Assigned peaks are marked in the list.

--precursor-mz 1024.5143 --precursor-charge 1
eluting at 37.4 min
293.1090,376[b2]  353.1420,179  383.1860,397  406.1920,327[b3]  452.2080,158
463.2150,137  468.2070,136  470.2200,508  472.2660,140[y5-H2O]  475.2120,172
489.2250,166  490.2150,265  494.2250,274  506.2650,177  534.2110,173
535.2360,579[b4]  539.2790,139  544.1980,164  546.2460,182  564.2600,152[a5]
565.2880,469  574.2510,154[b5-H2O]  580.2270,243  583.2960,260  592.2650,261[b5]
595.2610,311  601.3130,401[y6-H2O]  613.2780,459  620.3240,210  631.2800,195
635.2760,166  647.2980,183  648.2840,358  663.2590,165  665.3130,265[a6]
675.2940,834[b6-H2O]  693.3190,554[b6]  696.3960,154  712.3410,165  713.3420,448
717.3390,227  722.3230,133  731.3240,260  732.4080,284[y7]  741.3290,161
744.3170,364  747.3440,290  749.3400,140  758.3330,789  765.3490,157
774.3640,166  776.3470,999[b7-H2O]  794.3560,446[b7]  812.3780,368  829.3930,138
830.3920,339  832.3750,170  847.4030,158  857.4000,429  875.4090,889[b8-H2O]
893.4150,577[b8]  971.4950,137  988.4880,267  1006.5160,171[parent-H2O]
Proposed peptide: YELEGTTVL, probability 0.99
Calculated mass: 1023.5124 Da; Matched intensity: 39%; Precursor neutral mass: 1023.507 Da; Order taken from the database: Y1-E2

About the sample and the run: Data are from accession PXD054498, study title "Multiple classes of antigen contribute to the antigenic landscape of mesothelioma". Origin (species): Homo sapiens. Sample conditions: material: pleural effusion cells; clinical group: epithelioid malignant pleural mesothelioma; extract: HLA class I peptides (W6/32 immunoprecipitation). Enzyme field: none; sample not digested. The spectra were recorded on Bruker Daltonics timsTOF series.